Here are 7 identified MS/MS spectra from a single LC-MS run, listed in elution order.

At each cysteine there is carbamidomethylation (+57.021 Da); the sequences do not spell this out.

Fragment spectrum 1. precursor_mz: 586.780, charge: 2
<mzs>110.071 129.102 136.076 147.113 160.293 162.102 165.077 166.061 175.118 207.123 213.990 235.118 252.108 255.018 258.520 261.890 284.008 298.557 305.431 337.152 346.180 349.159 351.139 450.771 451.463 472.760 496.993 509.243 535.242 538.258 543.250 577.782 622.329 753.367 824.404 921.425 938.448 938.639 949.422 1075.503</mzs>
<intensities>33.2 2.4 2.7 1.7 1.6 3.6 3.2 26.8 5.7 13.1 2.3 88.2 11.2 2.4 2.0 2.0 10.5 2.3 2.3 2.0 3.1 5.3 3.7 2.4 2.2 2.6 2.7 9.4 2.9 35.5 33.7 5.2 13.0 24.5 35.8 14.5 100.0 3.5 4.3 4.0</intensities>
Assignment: PHNAMLYGNR
P(correct): 0.90
Fragment assignments: 110.071 -> immonium H, 136.076 -> immonium Y, 175.118 -> y1+, 207.123 -> a2+, 235.118 -> b2+, 252.108 -> HN internal, 346.180 -> y3+, 349.159 -> b3+, 509.243 -> y4+, 538.258 -> y9++, 577.782 -> precursor-H2O++, 622.329 -> y5+, 753.367 -> y6+, 824.404 -> y7+, 921.425 -> y8-NH3+, 938.448 -> y8+, 1075.503 -> y9+

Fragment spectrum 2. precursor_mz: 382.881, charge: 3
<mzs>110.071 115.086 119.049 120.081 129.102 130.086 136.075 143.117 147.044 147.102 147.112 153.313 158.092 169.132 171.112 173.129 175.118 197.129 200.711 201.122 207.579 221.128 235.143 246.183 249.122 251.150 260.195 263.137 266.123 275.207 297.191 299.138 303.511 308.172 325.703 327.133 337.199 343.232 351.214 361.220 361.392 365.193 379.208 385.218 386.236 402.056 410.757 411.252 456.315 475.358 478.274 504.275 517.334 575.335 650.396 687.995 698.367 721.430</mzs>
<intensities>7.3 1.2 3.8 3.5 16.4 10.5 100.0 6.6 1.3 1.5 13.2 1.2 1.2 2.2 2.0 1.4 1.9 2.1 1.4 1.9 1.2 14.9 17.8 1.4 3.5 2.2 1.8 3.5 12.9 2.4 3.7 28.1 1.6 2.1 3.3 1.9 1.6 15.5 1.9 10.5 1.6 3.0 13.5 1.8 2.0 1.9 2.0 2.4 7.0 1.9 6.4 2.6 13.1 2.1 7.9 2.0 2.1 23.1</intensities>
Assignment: YYVAGHLPVK
P(correct): 0.99
Fragment assignments: 110.071 -> immonium H, 129.102 -> y1-H2O+, 130.086 -> y1-NH3+, 136.075 -> immonium Y, 143.117 -> VA-CO internal, 147.112 -> y1+, 169.132 -> PV-CO internal, 171.112 -> VA internal, 197.129 -> PV internal, 235.143 -> YV-CO internal, 246.183 -> y2+, 251.150 -> HL internal, 263.137 -> YV internal, 266.123 -> AGH internal, 297.191 -> y5++, 299.138 -> a2+, 308.172 -> GHL internal, 325.703 -> y6++, 327.133 -> b2+, 343.232 -> y3+, 361.220 -> y7++, 365.193 -> VAGH internal, 379.208 -> AGHL internal, 410.757 -> y8++, 456.315 -> y4+, 650.396 -> y6+, 721.430 -> y7+

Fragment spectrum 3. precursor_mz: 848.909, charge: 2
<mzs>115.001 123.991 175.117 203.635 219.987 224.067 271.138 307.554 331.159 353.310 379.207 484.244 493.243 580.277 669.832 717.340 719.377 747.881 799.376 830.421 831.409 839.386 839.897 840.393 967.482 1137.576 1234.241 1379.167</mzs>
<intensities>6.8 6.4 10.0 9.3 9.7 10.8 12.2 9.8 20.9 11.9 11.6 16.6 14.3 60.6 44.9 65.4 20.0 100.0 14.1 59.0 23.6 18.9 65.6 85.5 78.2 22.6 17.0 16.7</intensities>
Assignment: SN(+0.98)GVSNGLHLHSNGFR
P(correct): 0.99
Fragment assignments: 175.117 -> y1+, 379.207 -> y3+, 484.244 -> y8++, 493.243 -> y4+, 580.277 -> y5+, 669.832 -> y12++, 717.340 -> y6+, 719.377 -> y13++, 747.881 -> y14++, 830.421 -> y7+, 839.897 -> precursor-H2O++, 840.393 -> precursor-NH3++, 967.482 -> y8+, 1137.576 -> y10+

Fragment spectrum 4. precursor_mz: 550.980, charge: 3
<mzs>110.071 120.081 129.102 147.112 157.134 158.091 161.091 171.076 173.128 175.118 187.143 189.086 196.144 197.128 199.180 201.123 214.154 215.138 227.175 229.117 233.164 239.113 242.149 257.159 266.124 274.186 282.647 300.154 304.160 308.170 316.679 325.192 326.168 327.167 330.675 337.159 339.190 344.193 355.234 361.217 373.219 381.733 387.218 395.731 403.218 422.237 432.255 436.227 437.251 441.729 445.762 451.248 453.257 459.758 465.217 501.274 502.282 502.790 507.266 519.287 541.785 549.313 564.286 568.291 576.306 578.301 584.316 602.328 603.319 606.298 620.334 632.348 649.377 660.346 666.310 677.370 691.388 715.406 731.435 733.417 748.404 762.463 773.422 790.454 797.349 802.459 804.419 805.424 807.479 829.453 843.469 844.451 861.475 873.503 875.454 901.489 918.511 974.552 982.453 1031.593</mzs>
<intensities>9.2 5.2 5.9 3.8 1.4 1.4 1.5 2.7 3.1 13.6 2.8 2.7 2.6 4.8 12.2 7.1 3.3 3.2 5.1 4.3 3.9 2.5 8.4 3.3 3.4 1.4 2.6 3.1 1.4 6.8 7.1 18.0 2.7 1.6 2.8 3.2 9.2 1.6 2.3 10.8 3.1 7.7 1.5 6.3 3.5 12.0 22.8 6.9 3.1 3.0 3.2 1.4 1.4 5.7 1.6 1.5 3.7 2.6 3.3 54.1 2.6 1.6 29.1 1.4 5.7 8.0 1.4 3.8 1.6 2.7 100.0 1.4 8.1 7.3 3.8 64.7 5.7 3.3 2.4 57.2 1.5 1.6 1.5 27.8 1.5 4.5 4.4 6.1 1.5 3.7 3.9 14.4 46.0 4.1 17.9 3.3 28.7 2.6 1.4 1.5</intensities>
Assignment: VAHQQLIQITSASVR
P(correct): 0.99
Fragment assignments: 110.071 -> immonium H, 158.091 -> y1-NH3+, 161.091 -> TS-CO internal, 171.076 -> TS-H2O internal, 175.118 -> y1+, 187.143 -> IT-CO internal, 189.086 -> TS internal, 197.128 -> IT-H2O internal, 199.180 -> LI-CO internal, 214.154 -> QL-CO internal, 215.138 -> IT internal, 227.175 -> LI internal, 242.149 -> QL internal, 257.159 -> y2-NH3+, 266.124 -> HQ internal, 274.186 -> y2+, 282.647 -> b5++, 308.170 -> b3+, 330.675 -> b6-NH3++, 337.159 -> AHQ internal, 339.190 -> b6++, 344.193 -> y3-NH3+, 355.234 -> QLI internal, 361.217 -> y3+, 387.218 -> b7-NH3++, 395.731 -> b7++, 422.237 -> y8-H2O++, 432.255 -> y4+, 436.227 -> b4+, 451.248 -> b8-NH3++, 459.758 -> b8++, 465.217 -> AHQQ internal, 501.274 -> y5-H2O+, 507.266 -> HQQL internal, 519.287 -> y5+, 564.286 -> b5+, 602.328 -> y6-H2O+, 620.334 -> y6+, 649.377 -> a6+, 660.346 -> b6-NH3+, 677.370 -> b6+, 715.406 -> y7-H2O+, 733.417 -> y7+, 762.463 -> a7+, 773.422 -> b7-NH3+, 790.454 -> b7+, 843.469 -> y8-H2O+, 844.451 -> y8-NH3+, 861.475 -> y8+, 901.489 -> b8-NH3+, 918.511 -> b8+, 974.552 -> y9+, 1031.593 -> b9+

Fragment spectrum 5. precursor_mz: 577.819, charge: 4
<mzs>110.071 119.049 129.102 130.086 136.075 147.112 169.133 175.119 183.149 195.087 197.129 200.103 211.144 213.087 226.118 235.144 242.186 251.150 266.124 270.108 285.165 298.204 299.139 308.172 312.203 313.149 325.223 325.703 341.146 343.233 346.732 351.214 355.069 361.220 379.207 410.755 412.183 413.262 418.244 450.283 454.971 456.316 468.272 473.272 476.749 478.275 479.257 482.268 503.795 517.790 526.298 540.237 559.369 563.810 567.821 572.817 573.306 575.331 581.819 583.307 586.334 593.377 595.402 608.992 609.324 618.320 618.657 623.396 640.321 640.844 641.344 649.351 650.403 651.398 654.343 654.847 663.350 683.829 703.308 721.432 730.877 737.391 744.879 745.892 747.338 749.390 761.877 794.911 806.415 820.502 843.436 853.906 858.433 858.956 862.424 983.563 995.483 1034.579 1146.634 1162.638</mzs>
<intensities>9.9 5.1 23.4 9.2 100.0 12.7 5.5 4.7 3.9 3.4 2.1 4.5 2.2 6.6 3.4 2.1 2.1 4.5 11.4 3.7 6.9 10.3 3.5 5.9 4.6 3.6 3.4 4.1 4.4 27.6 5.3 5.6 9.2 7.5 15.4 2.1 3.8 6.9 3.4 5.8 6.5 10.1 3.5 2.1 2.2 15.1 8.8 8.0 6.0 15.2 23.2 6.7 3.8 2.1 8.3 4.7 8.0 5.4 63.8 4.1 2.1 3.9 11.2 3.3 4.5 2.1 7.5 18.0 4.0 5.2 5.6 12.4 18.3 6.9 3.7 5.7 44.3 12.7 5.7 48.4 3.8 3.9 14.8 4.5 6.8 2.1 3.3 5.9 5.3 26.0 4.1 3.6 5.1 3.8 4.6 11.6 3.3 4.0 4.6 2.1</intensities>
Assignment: RQKPLPDGAAQYYVAGHLPVK
P(correct): 0.99
Fragment assignments: 110.071 -> immonium H, 129.102 -> y1-H2O+, 130.086 -> y1-NH3+, 136.075 -> immonium Y, 147.112 -> y1+, 169.133 -> PV-CO internal, 183.149 -> PL-CO internal, 195.087 -> GH internal, 197.129 -> PV internal, 200.103 -> AQ internal, 211.144 -> PL internal, 213.087 -> PD internal, 251.150 -> HL internal, 266.124 -> AGH internal, 270.108 -> PDG internal, 285.165 -> b2+, 308.172 -> GHL internal, 312.203 -> b5++, 325.223 -> y3-H2O+, 325.703 -> y6++, 341.146 -> PDGA internal, 343.233 -> y3+, 361.220 -> y7++, 379.207 -> AGHL internal, 410.755 -> y8++, 412.183 -> PDGAA internal, 413.262 -> b3+, 418.244 -> b7++, 456.316 -> y4+, 473.272 -> b9-H2O++, 482.268 -> b9++, 517.790 -> b10++, 540.237 -> PDGAAQ internal, 572.817 -> b11-H2O++, 573.306 -> precursor-H2O++++, 581.819 -> b11++, 593.377 -> y5+, 595.402 -> a5+, 618.320 -> b17+++, 623.396 -> b5+, 650.403 -> y6+, 654.343 -> b12-H2O++, 654.847 -> b12-NH3++, 663.350 -> b12++, 721.432 -> y7+, 737.391 -> y14++, 744.879 -> b13++, 794.911 -> y15++, 820.502 -> y8+, 843.436 -> y16++, 858.433 -> b16++, 983.563 -> y9+, 1034.579 -> b10+, 1146.634 -> y10+, 1162.638 -> b11+

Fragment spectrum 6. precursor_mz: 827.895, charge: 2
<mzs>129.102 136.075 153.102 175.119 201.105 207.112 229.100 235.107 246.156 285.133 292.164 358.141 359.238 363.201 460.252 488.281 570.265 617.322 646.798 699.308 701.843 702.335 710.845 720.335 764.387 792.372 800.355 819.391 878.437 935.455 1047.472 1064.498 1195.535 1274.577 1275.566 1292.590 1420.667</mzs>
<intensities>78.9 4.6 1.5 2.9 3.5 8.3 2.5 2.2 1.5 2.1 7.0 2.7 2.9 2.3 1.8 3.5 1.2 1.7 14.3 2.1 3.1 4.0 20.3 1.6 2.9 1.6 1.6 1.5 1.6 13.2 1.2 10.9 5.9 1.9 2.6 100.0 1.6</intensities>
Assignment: AYKPMEGNFEEIAR
P(correct): 0.99
Fragment assignments: 136.075 -> immonium Y, 175.119 -> y1+, 201.105 -> PM-CO internal, 207.112 -> a2+, 229.100 -> PM internal, 235.107 -> b2+, 246.156 -> y2+, 292.164 -> YK internal, 358.141 -> PME internal, 359.238 -> y3+, 363.201 -> b3+, 460.252 -> b4+, 488.281 -> y4+, 617.322 -> y5+, 646.798 -> y11++, 701.843 -> y12-H2O++, 710.845 -> y12++, 720.335 -> b6+, 764.387 -> y6+, 792.372 -> y13++, 878.437 -> y7+, 935.455 -> y8+, 1047.472 -> y9-NH3+, 1064.498 -> y9+, 1195.535 -> y10+, 1274.577 -> y11-H2O+, 1275.566 -> y11-NH3+, 1292.590 -> y11+

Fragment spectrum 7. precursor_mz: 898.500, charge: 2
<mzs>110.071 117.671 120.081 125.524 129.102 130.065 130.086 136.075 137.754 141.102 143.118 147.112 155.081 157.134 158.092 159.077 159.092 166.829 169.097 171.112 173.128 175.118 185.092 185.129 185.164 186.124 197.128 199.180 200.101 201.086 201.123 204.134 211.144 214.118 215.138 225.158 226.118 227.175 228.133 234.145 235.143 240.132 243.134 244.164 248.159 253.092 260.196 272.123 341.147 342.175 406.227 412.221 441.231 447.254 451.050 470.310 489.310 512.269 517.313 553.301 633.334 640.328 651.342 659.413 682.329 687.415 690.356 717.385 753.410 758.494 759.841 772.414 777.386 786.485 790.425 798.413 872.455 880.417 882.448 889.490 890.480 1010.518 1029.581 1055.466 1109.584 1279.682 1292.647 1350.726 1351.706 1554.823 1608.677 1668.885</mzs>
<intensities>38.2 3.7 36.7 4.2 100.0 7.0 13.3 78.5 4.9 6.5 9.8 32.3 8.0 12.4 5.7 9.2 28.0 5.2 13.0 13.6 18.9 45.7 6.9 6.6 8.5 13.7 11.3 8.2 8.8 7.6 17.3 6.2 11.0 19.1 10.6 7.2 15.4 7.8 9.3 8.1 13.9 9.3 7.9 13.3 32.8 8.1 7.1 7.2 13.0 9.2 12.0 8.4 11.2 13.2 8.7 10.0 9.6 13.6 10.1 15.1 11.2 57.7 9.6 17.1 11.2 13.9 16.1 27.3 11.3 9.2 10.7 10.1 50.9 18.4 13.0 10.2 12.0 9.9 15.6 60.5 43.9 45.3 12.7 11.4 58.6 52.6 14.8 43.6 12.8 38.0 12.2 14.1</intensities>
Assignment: KLGFAGLVQEISFGTTK
P(correct): 0.99
Fragment assignments: 120.081 -> immonium F, 129.102 -> y1-H2O+, 130.086 -> y1-NH3+, 147.112 -> y1+, 225.158 -> b2-NH3+, 248.159 -> y2+, 406.227 -> y4+, 517.313 -> b5+, 553.301 -> y5+, 640.328 -> y6+, 687.415 -> b7+, 753.410 -> y7+, 758.494 -> a8+, 786.485 -> b8+, 882.448 -> y8+, 889.490 -> precursor-H2O++, 1010.518 -> y9+, 1109.584 -> y10+, 1279.682 -> y12+, 1350.726 -> y13+, 1554.823 -> y15+

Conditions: This sample is of Homo sapiens origin. Fragmentation used: HCD.